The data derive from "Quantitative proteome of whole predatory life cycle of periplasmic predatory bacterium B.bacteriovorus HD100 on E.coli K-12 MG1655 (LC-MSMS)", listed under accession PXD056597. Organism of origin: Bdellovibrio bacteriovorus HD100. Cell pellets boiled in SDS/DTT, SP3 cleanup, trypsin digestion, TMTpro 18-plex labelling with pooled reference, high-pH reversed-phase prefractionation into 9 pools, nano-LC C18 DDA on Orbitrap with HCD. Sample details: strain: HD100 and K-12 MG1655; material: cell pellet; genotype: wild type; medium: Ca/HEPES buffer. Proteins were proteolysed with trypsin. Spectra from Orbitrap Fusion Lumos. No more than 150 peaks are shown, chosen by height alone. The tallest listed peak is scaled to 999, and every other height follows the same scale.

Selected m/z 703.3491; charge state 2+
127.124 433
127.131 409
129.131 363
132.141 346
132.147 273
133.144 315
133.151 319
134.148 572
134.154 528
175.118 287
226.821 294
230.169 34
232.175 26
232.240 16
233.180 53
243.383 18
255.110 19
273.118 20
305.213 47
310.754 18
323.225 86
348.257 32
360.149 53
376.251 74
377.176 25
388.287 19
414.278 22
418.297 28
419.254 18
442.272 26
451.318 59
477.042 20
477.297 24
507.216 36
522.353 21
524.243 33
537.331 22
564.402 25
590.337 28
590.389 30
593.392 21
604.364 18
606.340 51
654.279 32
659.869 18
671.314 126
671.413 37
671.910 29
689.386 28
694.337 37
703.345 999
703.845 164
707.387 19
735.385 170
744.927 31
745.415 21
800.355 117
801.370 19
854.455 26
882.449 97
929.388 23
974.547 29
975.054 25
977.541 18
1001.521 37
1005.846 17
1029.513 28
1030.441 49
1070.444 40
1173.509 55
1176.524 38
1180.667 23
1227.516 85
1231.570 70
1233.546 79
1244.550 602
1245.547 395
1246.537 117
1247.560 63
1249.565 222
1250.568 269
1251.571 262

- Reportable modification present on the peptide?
  Yes (a TMTpro tag on the N-terminus).

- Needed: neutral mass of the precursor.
  Take the m/z, subtract 1.00728, multiply what remains by 2, and you get 1404.684 Da.

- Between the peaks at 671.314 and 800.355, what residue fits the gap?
  Measured gap 129.041 versus residue mass 129.043: a match to glutamate (E).

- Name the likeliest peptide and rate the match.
  [+304.2071]-ATEEFFSDR, probability 99%

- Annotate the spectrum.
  {"127.124": "tag reporter", "127.131": "tag reporter", "129.131": "tag reporter", "132.141": "tag reporter", "132.147": "tag reporter", "133.144": "tag reporter", "133.151": "tag reporter", "134.148": "tag reporter", "134.154": "tag reporter", "175.118": "y1", "273.118": "y2-NH3", "305.213": "whole tag", "348.257": "a1", "360.149": "y3-NH3", "376.251": "b1", "377.176": "y3", "477.297": "b2", "507.216": "y4-NH3", "524.243": "y4", "606.340": "b3", "654.279": "y5-NH3", "671.314": "y5", "694.337": "p-H2O++", "703.345": "p++", "703.845": "p++ isotope", "707.387": "a4", "735.385": "b4", "800.355": "y6", "854.455": "a5", "882.449": "b5", "929.388": "y7", "1001.521": "a6", "1029.513": "b6", "1030.441": "y8", "1231.570": "b8"}

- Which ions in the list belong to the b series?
  b1, b2, b3, b4, b5, b6 and b8.